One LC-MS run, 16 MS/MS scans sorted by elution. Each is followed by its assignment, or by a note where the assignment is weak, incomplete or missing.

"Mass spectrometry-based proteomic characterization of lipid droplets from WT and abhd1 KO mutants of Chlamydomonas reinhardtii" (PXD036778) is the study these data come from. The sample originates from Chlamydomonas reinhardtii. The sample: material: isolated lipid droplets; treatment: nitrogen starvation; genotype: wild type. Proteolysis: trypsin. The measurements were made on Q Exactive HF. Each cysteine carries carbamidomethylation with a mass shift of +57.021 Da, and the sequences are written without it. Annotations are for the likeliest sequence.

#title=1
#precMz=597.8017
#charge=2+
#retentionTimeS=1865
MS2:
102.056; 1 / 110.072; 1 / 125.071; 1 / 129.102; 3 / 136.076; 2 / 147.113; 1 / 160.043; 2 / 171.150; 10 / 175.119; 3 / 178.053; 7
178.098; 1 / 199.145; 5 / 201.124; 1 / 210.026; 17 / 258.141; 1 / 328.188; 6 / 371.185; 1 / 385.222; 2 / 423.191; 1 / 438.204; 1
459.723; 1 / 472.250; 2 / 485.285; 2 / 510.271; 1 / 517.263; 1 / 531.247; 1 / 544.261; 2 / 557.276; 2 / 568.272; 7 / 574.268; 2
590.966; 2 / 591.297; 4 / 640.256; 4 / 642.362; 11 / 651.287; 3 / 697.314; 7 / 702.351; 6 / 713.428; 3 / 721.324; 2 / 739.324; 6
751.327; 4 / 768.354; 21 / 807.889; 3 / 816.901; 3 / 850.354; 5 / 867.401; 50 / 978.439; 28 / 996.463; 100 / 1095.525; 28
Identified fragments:
147.113	y1
568.272	y5
697.314	y6
768.354	y7
996.463	y9
1095.525	y10
199.145	b2
328.188	b3
129.102	y1-H2O
751.327	y7-NH3
171.150	a2
102.056	imm(E)
Hits:
- VVEVAEAAQEK with a sodium ion in place of a proton (+21.982 Da) (unlocalised) (90%)
Precursor neutral mass: 1193.589 Da

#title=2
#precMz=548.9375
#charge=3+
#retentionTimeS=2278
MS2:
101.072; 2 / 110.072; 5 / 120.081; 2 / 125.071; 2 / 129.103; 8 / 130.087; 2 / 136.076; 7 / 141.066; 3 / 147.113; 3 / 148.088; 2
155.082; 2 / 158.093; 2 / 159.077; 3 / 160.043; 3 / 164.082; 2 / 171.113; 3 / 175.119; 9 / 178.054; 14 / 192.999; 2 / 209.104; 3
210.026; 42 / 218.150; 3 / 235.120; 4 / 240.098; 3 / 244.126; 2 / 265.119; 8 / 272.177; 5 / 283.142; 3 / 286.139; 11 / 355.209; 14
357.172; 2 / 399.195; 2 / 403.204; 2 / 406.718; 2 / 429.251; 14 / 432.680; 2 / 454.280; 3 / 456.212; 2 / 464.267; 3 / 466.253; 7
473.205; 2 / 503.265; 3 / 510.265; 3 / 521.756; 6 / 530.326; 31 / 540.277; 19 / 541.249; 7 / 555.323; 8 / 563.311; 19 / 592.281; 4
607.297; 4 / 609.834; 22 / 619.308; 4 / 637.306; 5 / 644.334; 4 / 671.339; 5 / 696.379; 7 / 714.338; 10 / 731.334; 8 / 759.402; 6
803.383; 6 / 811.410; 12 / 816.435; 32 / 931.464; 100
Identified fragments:
147.113	y1
218.150	y2
355.209	y3
454.280	y4
555.323	y5
759.402	y7
816.435	y8
931.464	y9
286.139	b3
357.172	b4
714.338	b8
129.103	y1-H2O
130.087	y1-NH3
521.756	y10-NH3²⁺
671.339	y14-H2O²⁺
159.077	a2
171.113	internal VA
209.104	internal HA
101.072	imm(Q)
110.072	imm(H)
120.081	imm(F)
Hits:
- ADVAATGQN[Deamidated]GGFTVHAK (90%)
Formula: C70H109N21O25
Backbone bonds with an ion: 10 of 16
Precursor neutral mass: 1643.791 Da

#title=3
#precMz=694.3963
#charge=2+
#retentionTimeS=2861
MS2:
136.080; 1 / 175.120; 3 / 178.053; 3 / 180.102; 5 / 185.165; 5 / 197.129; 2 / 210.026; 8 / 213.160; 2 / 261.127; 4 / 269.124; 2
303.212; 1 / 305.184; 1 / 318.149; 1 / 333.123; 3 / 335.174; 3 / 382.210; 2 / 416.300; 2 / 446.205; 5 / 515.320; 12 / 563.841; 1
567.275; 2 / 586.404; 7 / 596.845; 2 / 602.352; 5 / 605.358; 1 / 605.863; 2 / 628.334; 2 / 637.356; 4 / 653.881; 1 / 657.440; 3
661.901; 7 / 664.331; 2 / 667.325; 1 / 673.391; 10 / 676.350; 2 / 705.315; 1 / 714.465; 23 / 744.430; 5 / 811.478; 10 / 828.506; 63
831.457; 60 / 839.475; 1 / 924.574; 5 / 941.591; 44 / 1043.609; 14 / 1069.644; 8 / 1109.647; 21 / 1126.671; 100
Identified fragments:
175.120	y1
303.212	y2
416.300	y3
586.404	y5
657.440	y6
714.465	y7
828.506	y8
941.591	y9
1069.644	y10
1126.671	y11
563.841	y11²⁺
637.356	y12²⁺
261.127	b2
318.149	b3
446.205	b4
811.478	y8-NH3
924.574	y9-NH3
1109.647	y11-NH3
605.358	y12-CH4SO²⁺
197.129	b2-CH4SO
382.210	b4-CH4SO
661.901	prec-CH4SO²⁺
333.123	internal M[Oxidation]GQ
605.863	y12-CH4SO²⁺ isotope
Hits:
- IM[Oxidation]GQINGAGLIKR as its M+1 isotope (99%)
Formula: C59H107N19O17S
Backbone bonds with an ion: 11 of 12
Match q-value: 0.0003
Precursor neutral mass: 1386.778 Da (M+1 peak)

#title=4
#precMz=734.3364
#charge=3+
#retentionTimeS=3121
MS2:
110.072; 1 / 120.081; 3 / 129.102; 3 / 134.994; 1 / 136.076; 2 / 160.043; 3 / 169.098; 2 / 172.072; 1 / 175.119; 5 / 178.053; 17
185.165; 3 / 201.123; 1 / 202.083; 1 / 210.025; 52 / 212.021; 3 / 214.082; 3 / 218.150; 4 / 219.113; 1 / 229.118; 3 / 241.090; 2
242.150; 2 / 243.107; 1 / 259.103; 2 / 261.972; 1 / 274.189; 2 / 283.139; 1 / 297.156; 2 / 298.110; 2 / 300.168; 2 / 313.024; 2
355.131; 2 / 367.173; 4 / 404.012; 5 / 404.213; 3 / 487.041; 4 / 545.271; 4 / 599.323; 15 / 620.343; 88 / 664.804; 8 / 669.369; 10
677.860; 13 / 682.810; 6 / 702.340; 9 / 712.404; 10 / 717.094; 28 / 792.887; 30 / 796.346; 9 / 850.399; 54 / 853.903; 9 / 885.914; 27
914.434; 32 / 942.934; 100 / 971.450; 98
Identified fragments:
175.119	y1
599.323	y6
300.168	y6²⁺
712.404	y7
620.343	y11²⁺
677.860	y12²⁺
792.887	y14²⁺
850.399	y15²⁺
885.914	y16²⁺
914.434	y17²⁺
942.934	y18²⁺
971.450	y19²⁺
172.072	b3
259.103	b4
241.090	b4-H2O
298.110	b5-H2O
355.131	b6-H2O
169.098	internal PA
202.083	internal GGS
243.107	internal GGGA
283.139	internal PAN
Hits:
- GGGSGGGADDDDERIELPANAAR as its M+1 isotope (99%)
Formula: C86H138N30O38
Backbone bonds with an ion: 12 of 22
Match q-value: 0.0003
Precursor neutral mass: 2199.987 Da (M+1 peak)

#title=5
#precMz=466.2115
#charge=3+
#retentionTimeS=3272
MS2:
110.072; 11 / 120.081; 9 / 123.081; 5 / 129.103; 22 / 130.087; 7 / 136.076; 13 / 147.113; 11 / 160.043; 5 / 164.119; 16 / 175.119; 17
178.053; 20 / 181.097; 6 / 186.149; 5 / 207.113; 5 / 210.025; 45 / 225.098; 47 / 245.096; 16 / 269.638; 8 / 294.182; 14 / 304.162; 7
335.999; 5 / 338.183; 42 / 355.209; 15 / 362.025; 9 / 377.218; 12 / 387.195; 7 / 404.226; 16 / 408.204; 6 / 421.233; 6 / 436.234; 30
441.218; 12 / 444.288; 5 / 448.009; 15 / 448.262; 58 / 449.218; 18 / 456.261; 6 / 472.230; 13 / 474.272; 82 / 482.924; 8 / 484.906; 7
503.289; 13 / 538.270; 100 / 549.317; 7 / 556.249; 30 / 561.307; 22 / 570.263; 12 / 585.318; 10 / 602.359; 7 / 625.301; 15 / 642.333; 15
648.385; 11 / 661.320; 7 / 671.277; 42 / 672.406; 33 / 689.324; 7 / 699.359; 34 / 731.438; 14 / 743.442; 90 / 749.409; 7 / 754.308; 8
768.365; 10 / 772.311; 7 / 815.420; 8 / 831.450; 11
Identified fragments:
147.113	y1
294.182	y2
441.218	y3
538.270	y4
269.638	y4²⁺
625.301	y5
225.098	b2
338.183	b3
556.249	b4
671.277	b5
129.103	y1-H2O
130.087	y1-NH3
377.218	y3-CH4SO
474.272	y4-CH4SO
561.307	y5-CH4SO
754.308	b6-H2O
110.072	imm(H)
120.081	imm(F)
Hits:
- SHIW[Dioxidation]DTSPM[Oxidation]FK (90%)
Formula: C62H89N15O20S
Backbone bonds with an ion: 9 of 10
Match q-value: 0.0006
Precursor neutral mass: 1395.613 Da

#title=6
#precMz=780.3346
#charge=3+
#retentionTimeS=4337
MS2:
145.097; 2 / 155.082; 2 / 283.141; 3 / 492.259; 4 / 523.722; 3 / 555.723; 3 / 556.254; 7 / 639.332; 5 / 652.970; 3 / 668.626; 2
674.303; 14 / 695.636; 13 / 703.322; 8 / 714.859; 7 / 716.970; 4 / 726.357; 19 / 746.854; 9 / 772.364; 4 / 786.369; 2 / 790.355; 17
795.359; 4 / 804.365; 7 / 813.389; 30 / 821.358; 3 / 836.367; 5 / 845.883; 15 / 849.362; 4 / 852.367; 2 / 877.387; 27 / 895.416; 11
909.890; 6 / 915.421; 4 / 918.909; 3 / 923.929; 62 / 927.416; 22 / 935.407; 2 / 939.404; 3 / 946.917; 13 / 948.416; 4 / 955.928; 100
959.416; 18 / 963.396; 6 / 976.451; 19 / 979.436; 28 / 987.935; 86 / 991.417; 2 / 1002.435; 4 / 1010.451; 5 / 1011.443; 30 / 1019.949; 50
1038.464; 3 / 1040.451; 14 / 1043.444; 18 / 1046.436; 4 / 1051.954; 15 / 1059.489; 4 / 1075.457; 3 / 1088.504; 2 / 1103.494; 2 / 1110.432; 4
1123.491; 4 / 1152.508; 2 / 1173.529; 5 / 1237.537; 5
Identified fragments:
556.254	y4
703.322	y5
790.355	y6
877.387	y7
1040.451	y8
909.890	y14²⁺
991.417	y15²⁺
492.259	y4-CH4SO
726.357	y6-CH4SO
813.389	y7-CH4SO
976.451	y8-CH4SO
959.416	y15-CH4SO²⁺
155.082	b2-H2O
283.141	b3-H2O
145.097	a2
Hits:
- ATQGYMDRVNM[Dioxidation]YSSFYM[Oxidation]AR (25%)
- ATQGYM[Dioxidation]DRVNMYSSFYM[Oxidation]AR (15%)
- none of these (60%)
Same sequence; the site is what is uncertain.
Precursor neutral mass: 2337.982 Da

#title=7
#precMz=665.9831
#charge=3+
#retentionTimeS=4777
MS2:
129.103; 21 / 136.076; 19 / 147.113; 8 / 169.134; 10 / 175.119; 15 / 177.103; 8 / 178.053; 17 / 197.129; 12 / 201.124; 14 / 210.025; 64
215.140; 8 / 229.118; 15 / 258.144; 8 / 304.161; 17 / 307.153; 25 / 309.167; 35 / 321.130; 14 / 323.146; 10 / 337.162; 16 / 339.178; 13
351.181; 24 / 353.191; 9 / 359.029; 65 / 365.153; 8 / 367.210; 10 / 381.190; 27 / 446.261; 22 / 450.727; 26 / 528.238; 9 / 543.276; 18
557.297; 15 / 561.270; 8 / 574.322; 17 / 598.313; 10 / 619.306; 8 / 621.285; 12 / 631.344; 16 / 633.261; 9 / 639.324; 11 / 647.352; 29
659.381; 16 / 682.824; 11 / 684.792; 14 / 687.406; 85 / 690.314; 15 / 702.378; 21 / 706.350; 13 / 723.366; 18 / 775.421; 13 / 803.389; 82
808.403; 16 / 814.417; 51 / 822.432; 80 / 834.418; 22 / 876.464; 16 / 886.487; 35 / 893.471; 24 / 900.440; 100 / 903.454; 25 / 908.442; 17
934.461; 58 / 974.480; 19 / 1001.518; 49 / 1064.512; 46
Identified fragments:
147.113	y1
446.261	y4
574.322	y5
687.406	y6
886.487	y8
1001.518	y9
803.389	y15²⁺
129.103	y1-H2O
258.144	y2-H2O
557.297	y5-NH3
Hits:
- SSSQM[Oxidation]SAGELDAQLQAVEK as its M+1 isotope (90%)
Formula: C80H135N23O34S
Backbone bonds with an ion: 7 of 18
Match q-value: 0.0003
Precursor neutral mass: 1994.927 Da (M+1 peak)

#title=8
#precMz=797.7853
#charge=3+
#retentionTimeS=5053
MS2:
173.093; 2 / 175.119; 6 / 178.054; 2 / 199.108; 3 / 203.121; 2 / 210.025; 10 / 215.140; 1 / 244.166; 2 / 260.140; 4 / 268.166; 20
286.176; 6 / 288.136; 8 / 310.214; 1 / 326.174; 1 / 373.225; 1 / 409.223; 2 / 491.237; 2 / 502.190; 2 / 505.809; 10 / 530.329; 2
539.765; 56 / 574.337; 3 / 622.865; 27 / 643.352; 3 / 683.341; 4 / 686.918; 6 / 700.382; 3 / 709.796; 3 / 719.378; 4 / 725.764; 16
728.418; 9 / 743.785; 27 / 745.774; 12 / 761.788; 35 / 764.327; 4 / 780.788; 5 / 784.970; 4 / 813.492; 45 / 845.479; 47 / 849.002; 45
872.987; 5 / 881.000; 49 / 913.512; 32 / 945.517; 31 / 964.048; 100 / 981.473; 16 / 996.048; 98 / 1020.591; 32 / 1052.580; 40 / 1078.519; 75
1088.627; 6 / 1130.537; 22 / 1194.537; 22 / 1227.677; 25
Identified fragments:
175.119	y1
505.809	y9²⁺
574.337	y10²⁺
622.865	y11²⁺
686.918	y12²⁺
845.479	y15²⁺
881.000	y16²⁺
945.517	y17²⁺
996.048	y18²⁺
1052.580	y19²⁺
173.093	b2
286.176	b3
700.382	b7
1227.677	y11-NH3
849.002	y16-CH4SO²⁺
964.048	y18-CH4SO²⁺
1020.591	y19-CH4SO²⁺
268.166	b3-H2O
326.174	internal PEV
Hits:
- ATLLTEAGLM[Oxidation]KPHPEVVAALRR as its M+2 isotope (99%)
Formula: C105H181N31O30S
Backbone bonds with an ion: 11 of 21
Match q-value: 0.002
Precursor neutral mass: 2390.334 Da (M+2 peak)

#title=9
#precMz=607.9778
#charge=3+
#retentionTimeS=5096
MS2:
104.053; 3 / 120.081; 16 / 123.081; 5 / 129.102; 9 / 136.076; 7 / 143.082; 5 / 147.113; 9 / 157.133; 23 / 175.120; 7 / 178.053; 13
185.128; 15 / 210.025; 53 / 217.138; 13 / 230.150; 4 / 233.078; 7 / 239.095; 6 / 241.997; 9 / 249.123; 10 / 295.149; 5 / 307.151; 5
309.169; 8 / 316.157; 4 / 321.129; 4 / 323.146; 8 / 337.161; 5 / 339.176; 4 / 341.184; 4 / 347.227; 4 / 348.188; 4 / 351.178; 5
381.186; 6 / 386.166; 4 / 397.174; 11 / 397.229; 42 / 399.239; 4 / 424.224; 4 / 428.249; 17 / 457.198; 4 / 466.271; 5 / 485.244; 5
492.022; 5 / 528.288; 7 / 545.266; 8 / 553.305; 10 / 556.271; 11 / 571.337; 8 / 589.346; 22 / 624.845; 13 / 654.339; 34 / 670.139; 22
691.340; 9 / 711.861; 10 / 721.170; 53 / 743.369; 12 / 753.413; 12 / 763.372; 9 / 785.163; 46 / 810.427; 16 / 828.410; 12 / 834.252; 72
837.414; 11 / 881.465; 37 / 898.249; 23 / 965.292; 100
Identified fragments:
147.113	y1
466.271	y4
553.305	y5
654.339	y6
753.413	y7
881.465	y9
143.082	b2
386.166	b5
457.198	b6
556.271	b7
129.102	y1-H2O
230.150	y2-H2O
120.081	imm(F)
Hits:
- AAADGAVANAQGAVTSFATK as its M+1 isotope (98%)
Formula: C77H125N23O28
Backbone bonds with an ion: 10 of 19
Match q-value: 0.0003
Precursor neutral mass: 1820.912 Da (M+1 peak)

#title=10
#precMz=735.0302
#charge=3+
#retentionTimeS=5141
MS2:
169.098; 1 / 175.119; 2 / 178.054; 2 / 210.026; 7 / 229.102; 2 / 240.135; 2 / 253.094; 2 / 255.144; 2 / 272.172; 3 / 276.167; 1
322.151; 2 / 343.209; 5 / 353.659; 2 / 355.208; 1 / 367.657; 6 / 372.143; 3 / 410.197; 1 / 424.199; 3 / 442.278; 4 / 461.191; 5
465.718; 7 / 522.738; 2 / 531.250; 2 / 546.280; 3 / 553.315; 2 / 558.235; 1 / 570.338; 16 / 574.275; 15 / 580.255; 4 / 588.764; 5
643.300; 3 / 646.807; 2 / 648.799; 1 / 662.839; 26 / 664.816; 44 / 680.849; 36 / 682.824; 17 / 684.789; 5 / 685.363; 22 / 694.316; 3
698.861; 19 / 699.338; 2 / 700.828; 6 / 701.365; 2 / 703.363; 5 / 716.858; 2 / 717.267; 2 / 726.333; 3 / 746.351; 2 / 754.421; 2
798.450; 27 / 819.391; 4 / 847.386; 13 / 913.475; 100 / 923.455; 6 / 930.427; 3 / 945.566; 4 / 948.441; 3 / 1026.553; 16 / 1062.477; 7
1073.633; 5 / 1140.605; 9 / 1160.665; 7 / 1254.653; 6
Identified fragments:
175.119	y1
272.172	y2
343.209	y3
442.278	y4
570.338	y5
685.363	y6
798.450	y7
913.475	y8
1026.553	y9
1140.605	y10
1254.653	y11
253.094	b2
461.191	b4
574.275	b5
367.657	b6²⁺
847.386	b7
424.199	b7²⁺
948.441	b8
1062.477	b9
588.764	b10²⁺
255.144	y2-NH3
553.315	y5-NH3
372.143	b3-H2O
465.718	b8-H2O²⁺
522.738	b9-H2O²⁺
580.255	b10-NH3²⁺
694.316	b12-NH3²⁺
546.280	a5
819.391	a7
169.098	internal AP
Hits:
- HDHALCLTNNIDIDQVAPR as its M+1 isotope (99%)
Formula: C92H148N30O31S
Backbone bonds with an ion: 16 of 18
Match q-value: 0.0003
Precursor neutral mass: 2202.069 Da (M+1 peak)

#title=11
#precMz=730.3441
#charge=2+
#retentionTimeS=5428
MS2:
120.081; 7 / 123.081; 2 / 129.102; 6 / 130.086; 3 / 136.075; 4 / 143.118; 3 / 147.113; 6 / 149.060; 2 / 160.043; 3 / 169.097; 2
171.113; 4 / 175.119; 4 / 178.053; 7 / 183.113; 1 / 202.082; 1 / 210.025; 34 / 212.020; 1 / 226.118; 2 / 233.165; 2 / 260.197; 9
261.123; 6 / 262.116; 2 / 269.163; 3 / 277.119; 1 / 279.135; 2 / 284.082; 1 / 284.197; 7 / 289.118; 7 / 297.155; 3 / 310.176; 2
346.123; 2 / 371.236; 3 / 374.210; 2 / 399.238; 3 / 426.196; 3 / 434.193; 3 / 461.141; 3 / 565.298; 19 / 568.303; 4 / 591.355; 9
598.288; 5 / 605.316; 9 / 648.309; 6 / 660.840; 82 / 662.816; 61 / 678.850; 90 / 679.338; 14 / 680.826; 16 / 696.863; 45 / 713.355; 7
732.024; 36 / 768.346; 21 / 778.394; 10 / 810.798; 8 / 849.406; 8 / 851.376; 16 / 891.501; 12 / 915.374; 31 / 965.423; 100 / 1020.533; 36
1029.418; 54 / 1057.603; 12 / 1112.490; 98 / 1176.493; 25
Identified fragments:
147.113	y1
260.197	y2
605.316	y5
768.346	y6
915.374	y7
1029.418	y8
1176.493	y9
171.113	b2
284.197	b3
129.102	y1-H2O
130.086	y1-NH3
965.423	y8-CH4SO
1112.490	y9-CH4SO
143.118	a2
120.081	imm(F)
Hits:
- LGIFNM[Oxidation]M[Dioxidation]SEELK (90%)
Formula: C62H102N14O22S2
Backbone bonds with an ion: 8 of 11
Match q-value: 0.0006
Precursor neutral mass: 1458.674 Da

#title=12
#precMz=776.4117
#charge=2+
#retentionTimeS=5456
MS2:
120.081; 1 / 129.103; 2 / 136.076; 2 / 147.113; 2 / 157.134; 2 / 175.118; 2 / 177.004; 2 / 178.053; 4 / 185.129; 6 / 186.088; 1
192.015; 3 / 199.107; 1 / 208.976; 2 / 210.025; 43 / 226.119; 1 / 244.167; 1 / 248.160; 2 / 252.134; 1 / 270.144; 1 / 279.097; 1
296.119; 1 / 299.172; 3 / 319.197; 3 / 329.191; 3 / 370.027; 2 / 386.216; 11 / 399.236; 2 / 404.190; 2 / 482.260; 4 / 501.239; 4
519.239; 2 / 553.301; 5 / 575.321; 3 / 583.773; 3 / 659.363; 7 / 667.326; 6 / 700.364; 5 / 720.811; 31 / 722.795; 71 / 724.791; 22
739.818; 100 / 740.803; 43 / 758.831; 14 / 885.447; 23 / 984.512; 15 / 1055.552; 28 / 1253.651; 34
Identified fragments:
147.113	y1
248.160	y2
319.197	y3
482.260	y4
553.301	y5
700.364	y6
885.447	y8
984.512	y9
1055.552	y10
1253.651	y12
185.129	b2
299.172	b3
129.103	y1-H2O
157.134	a2
252.134	internal PTA-H2O
270.144	internal PTA
404.190	internal NAFA
120.081	imm(F)
136.076	imm(Y)
Hits:
- LANPTAVNAFAYATK (99%)
Formula: C71H110N18O21
Backbone bonds with an ion: 11 of 14
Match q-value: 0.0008
Precursor neutral mass: 1550.809 Da

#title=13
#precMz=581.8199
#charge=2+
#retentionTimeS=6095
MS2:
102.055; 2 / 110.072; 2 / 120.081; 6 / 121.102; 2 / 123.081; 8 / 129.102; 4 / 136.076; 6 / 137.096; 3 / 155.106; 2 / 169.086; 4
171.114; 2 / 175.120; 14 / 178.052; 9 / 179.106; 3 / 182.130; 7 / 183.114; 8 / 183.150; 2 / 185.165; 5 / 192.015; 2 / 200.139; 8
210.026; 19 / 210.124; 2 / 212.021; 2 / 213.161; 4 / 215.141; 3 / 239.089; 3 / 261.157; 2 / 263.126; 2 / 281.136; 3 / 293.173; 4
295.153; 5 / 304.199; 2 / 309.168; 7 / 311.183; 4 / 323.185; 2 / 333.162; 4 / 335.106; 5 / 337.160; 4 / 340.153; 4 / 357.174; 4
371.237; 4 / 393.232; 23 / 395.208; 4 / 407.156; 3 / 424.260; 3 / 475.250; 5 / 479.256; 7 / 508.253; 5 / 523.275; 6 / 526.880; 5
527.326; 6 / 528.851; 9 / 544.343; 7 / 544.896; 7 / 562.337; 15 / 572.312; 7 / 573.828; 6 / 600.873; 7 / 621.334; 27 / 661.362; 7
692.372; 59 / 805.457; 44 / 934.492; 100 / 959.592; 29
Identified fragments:
175.120	y1
393.232	y3
508.253	y4
621.334	y5
692.372	y6
805.457	y7
934.492	y8
357.174	b3
210.124	b2-H2O
340.153	b3-NH3
200.139	a2
572.312	prec-H2O²⁺
102.055	imm(E)
120.081	imm(F)
Hits:
- QVEIALDFAR as its M+1 isotope (99%)
Formula: C52H84N14O16
Backbone bonds with an ion: 7 of 9
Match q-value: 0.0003
Precursor neutral mass: 1161.625 Da (M+1 peak)

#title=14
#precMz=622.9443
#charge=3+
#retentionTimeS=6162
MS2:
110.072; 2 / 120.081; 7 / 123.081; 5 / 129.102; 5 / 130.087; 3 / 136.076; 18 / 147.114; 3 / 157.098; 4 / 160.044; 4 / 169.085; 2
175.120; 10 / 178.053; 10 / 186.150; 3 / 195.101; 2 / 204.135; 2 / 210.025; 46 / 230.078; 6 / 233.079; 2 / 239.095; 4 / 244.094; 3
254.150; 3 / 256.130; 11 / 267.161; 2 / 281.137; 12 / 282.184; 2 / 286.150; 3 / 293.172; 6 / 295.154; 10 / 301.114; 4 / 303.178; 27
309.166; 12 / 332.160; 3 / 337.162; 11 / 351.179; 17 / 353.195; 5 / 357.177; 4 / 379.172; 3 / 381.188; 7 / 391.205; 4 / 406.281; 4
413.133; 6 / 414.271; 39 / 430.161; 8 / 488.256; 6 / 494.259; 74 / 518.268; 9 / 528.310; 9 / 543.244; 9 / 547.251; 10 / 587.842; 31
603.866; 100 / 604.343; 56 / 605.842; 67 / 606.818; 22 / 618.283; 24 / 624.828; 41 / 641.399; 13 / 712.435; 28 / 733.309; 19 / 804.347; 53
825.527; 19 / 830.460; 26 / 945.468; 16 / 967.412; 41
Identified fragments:
175.120	y1
303.178	y2
547.251	y4
618.283	y5
733.309	y6
804.347	y7
967.412	y8
230.078	b2
301.114	b3
430.161	b4
543.244	b5
286.150	y2-NH3
413.133	b4-NH3
357.177	internal IDQ
136.076	imm(Y)
Hits:
- DNAEIDQLYADAEDQR as its M+1 isotope (99%)
Formula: C76H116N22O33
Backbone bonds with an ion: 11 of 15
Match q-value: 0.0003
Precursor neutral mass: 1865.811 Da (M+1 peak)

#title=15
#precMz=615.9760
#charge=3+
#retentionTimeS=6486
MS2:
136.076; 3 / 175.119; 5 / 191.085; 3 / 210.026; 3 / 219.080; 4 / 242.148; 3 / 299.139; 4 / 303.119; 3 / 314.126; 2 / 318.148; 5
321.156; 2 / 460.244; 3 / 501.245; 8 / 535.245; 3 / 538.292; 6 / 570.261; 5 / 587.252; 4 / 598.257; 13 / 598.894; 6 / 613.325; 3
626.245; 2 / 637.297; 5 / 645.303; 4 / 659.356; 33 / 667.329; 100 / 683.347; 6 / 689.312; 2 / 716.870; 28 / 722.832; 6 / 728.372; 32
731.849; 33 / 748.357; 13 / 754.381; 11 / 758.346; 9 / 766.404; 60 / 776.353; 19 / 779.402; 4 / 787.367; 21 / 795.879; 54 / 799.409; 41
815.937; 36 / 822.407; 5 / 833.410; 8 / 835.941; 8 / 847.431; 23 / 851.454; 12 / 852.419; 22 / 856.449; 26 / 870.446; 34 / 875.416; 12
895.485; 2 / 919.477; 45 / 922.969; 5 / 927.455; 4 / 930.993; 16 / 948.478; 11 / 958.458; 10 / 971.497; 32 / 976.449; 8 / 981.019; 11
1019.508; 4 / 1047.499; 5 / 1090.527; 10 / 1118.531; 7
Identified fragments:
175.119	y1
501.245	y3
728.372	y5
799.409	y6
870.446	y7
971.497	y8
731.849	y13²⁺
795.879	y14²⁺
852.419	y15²⁺
535.245	b5
776.353	b8
875.416	b9
1047.499	b11
321.156	y2-NH3
598.257	y4-NH3
787.367	y14-NH3²⁺
758.346	b8-H2O
958.458	b10-H2O
748.357	a8
847.431	a9
1019.508	a11
242.148	internal LQ
136.076	imm(Y)
Hits:
- AALQEPGSVTAALNYYR with a sodium ion in place of a proton (+21.982 Da) (unlocalised) (90%)
Precursor neutral mass: 1844.906 Da

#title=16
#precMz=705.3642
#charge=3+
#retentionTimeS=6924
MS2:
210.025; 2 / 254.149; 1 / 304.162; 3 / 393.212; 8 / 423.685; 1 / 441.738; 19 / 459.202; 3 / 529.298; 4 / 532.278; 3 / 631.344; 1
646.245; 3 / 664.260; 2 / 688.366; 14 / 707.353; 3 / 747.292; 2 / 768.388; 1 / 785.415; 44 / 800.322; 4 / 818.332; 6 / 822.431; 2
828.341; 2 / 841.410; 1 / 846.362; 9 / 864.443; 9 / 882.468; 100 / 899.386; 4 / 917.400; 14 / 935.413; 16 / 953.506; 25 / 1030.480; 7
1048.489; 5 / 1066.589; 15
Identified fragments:
304.162	y2
532.278	y4
631.344	y5
688.366	y6
785.415	y7
393.212	y7²⁺
882.468	y8
441.738	y8²⁺
953.506	y9
1066.589	y10
864.443	y16²⁺
935.413	b9
1048.489	b10
768.388	y7-NH3
254.149	b3-H2O
846.362	b8-H2O
917.400	b9-H2O
1030.480	b10-H2O
Hits:
- VTADW[Dioxidation]TGTAILAPPGVVEER (80%)
- none of these (20%)
Precursor neutral mass: 2113.071 Da